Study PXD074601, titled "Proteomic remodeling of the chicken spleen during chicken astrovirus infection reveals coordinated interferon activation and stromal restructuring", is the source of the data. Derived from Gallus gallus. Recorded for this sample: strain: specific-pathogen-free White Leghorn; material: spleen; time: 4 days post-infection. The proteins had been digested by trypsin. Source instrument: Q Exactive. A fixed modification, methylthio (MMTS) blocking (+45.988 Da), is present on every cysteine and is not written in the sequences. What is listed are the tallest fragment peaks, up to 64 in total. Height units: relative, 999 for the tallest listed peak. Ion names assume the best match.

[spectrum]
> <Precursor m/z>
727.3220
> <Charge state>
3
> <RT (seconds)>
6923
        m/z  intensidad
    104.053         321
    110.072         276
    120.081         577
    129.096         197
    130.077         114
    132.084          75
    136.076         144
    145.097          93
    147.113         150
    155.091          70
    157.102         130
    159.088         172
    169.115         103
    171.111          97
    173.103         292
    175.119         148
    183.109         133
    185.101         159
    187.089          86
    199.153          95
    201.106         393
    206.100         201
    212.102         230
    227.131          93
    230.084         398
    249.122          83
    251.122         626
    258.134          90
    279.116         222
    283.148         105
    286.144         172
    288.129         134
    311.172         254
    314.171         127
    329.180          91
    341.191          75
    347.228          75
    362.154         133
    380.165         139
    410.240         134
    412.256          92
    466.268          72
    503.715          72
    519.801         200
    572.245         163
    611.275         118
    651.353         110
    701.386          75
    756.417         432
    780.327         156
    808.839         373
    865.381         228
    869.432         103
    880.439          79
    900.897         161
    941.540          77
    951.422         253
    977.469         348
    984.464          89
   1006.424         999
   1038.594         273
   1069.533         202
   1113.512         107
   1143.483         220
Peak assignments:
175.119  y1 +R
780.327  y6
1006.424  y8 +PE
503.715  y8^2+
1143.483  y9 +H
572.245  y9^2+
808.839  y13^2+
865.381  y14^2+ +L
900.897  y15^2+ +A
951.422  y16^2+ +T
279.116  b2 +MF
380.165  b3 +T
362.154  b3-H2O
251.122  a2
171.111  LG internal
249.122  FT internal
104.053  Imm-M
110.072  Imm-H
120.081  Imm-F
First choice: MFTALGETWHPEHFTCAR
Assignment confidence: highly likely, 90%
Modified residues: only the fixed ones | Molecular formula: C97H138N26O26S3 | Theoretical neutral mass: 2178.9438 Da | Error: +0.2 ppm | Intensity explained: 43% | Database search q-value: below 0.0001 | Protein: Leupaxin (LPXN, A0A3Q3AMV2) | Position in protein: 187-204 | Taxon: Gallus gallus | Neutral mass: 2178.944 Da | Stretches of unproven order: M1-F2, G6-W9, P11-E12, H13-A17
Likely also present: EALLGAVTVTADPNAPNVVVTK, 3+, precursor 727.07. Ions: y1 147.113, b3 314.171, y3 347.228, y9 941.540, y10 1038.594